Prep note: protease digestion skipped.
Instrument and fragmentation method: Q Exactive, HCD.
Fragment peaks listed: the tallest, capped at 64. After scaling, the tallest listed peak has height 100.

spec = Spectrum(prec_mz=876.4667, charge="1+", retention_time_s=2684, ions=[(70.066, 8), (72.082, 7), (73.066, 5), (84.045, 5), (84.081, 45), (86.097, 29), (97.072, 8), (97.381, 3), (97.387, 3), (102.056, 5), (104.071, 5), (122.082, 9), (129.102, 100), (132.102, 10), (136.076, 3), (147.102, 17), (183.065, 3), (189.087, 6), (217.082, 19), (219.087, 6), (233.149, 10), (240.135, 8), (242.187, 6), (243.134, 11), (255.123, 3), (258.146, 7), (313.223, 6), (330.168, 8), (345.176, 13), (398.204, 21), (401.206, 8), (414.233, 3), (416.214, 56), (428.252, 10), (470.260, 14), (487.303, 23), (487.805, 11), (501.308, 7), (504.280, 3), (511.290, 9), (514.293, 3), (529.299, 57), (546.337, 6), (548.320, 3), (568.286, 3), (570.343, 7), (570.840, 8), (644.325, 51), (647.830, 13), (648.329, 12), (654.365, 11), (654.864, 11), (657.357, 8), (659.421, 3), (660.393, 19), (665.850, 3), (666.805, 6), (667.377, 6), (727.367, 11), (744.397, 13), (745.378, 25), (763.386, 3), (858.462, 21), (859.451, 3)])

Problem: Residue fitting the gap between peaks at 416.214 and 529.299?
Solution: A residue mass of 113.084, that of leucine or isoleucine (L/I), matches the observed gap of 113.085.

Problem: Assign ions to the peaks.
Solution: 132.10 [y1 +L]; 233.15 [y2 +T]; 660.39 [y6]; 217.08 [b2 +SE]; 345.18 [b3 +K]; 416.21 [b4 +A]; 529.30 [b5 +L]; 644.33 [b6 +D]; 745.38 [b7 +T]; 330.17 [y3-H2O]; 398.20 [b4-H2O]; 511.29 [b5-H2O]; 727.37 [b7-H2O]; 189.09 [a2]; 858.46 [parent-H2O]; 240.14 [int EK-H2O]; 258.15 [int EK]; 313.22 [int KAL]; 401.21 [int ALDT]; 428.25 [int KALD]; 84.05 [imm(E-H2O)]; 84.08 [imm(K-NH3)]; 86.10 [imm(L/I)]; 102.06 [imm(E)]

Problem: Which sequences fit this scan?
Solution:
- SEKALDTL (prob. 98%)

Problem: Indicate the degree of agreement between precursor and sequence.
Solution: Theoretical m/z 876.4673; mass error -0.7 ppm.

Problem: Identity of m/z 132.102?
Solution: The identity of the m/z 132.102 peak is y1: the last residue (L), charge 1+.

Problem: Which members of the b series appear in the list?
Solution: b2, b3, b4, b5, b6 and b7.